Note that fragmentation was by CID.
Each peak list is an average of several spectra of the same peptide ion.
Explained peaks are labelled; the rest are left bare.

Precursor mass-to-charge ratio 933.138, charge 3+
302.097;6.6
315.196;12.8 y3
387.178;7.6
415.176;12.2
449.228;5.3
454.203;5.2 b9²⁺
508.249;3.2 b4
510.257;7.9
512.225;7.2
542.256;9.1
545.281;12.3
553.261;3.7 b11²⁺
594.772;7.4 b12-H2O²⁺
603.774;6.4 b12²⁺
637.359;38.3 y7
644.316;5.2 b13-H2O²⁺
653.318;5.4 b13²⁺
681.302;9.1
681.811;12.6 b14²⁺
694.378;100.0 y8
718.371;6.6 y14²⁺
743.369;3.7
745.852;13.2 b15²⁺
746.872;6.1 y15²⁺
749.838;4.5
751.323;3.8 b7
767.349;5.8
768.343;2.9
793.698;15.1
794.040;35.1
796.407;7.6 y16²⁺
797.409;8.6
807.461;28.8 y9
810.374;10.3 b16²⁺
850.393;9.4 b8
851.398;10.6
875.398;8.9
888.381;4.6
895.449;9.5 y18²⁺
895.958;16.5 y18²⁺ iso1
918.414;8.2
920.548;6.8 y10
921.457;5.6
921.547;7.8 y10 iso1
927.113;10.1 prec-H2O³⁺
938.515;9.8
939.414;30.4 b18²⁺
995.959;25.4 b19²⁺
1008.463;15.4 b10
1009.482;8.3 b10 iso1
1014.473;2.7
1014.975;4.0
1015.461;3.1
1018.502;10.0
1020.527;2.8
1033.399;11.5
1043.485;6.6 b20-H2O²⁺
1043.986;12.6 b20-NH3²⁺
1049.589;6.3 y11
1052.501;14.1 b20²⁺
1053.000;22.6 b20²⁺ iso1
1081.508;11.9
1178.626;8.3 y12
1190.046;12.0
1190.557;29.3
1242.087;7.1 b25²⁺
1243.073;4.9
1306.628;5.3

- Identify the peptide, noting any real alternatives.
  {"QEHLN(+0.98)GAVGTPTVGQEEEIIGPGPAPAK": "98%"}

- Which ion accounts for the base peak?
  The peak at m/z 694.378 comes from y8, that is, the last 8 residues (GPGPAPAK), charge 1+.

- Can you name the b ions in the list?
  b4, b7, b8, b9, b10, b11, b12, b13, b14, b15, b16, b18, b19, b20 and b25.

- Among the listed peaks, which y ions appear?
  y3, y7, y8, y9, y10, y11, y12, y14, y15, y16 and y18.